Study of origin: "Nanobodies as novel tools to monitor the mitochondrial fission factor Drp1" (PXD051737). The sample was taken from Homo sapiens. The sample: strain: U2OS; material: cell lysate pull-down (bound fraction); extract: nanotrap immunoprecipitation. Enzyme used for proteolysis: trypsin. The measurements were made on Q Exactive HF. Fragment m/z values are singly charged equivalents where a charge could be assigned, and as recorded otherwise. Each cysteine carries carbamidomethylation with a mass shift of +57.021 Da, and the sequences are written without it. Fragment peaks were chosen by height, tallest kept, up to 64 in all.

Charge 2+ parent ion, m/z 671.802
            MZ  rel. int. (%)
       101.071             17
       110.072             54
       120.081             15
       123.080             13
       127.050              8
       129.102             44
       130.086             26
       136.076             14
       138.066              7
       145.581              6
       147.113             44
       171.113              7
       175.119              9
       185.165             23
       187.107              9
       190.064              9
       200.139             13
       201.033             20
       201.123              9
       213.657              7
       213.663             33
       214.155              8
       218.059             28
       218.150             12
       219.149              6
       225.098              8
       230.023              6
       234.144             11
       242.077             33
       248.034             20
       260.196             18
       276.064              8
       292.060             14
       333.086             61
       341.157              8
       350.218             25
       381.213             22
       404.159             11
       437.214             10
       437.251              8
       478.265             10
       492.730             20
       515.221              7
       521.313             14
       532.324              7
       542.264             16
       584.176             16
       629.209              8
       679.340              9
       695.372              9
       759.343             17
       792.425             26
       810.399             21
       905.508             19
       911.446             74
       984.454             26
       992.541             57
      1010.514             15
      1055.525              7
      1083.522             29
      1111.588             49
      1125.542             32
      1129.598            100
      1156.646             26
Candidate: GCDVTDNSIFSK
Assignment confidence: near certain
Other candidates: none
PTMs: only the fixed ones
Formula: C55H87N15O22S
Calculated monoisotopic mass: 1341.5871 Da
Intensity explained: 31%
Cleavages seen: 8 of 11
Source protein: Cysteine--tRNA ligase, cytoplasmic (CARS1, P49589)
Position in protein: 203-214
Protein's organism: Homo sapiens
Annotated peaks: [(120.081, "imm(F)"), (129.102, "y(1)-18"), (130.086, "y(1)-17"), (147.113, "y(1)"), (190.064, "a(2)"), (218.059, "b(2)"), (234.144, "y(2)"), (333.086, "b(3)"), (381.213, "y(3)"), (695.372, "y(6)"), (810.399, "y(7)"), (911.446, "y(8)"), (1010.514, "y(9)"), (1125.542, "y(10)")]